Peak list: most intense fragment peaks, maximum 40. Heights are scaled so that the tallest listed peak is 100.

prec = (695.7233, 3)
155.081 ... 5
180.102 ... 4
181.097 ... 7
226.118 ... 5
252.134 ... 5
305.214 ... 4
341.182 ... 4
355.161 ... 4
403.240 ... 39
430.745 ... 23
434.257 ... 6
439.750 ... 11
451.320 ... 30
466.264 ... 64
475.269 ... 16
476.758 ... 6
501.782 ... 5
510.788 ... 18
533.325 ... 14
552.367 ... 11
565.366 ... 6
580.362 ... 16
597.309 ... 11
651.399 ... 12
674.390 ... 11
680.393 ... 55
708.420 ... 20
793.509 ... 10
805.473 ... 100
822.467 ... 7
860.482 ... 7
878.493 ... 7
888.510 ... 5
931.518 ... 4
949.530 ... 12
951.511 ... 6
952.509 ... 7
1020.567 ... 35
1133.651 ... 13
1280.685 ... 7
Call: [+304.2071]-EVFPTAALM[+15.9949]PGAEK[+304.2071]
How sure: 99%
Not ruled out: nothing close
Mods: a TMTpro tag on the N-terminus, oxidation on M9 and a TMTpro tag on K14
Formula: C82[13C]14H155N17[15N]4O27S
Intensity explained: 68%
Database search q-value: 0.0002
From protein: Pseudouridine-5'-phosphatase (PUDP, Q08623)
Protein positions: 84-97
Taxon: Homo sapiens
Neutral mass: 2084.148 Da
Order not shown by the fragments: P4-T5
Ions assigned:
internal PG 155.081
internal PGA 226.118
tag ion 305.214
internal PTAA 341.182
internal PGAE 355.161
y_5 2+ 403.240
b_1 434.257
y_1 451.320
y_6 2+ 476.758
b_2 533.325
y_2 580.362
y_3 651.399
precursor-CH4SO 3+ 674.390
b_3 680.393
y_4 708.420
y_5 805.473
b_5-H2O 860.482
b_5 878.493
y_6-CH4SO 888.510
b_6-H2O 931.518
b_6 949.530
y_6 952.509
b_7 1020.567
b_8 1133.651
b_9 1280.685

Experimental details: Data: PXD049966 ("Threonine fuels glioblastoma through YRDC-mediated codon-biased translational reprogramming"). Biological source: Homo sapiens. Sample details: strain: GSC456; material: glioblastoma stem cells; health: glioblastoma; fraction: 04. Protease used: trypsin. Instrument: Orbitrap Fusion Lumos, HCD.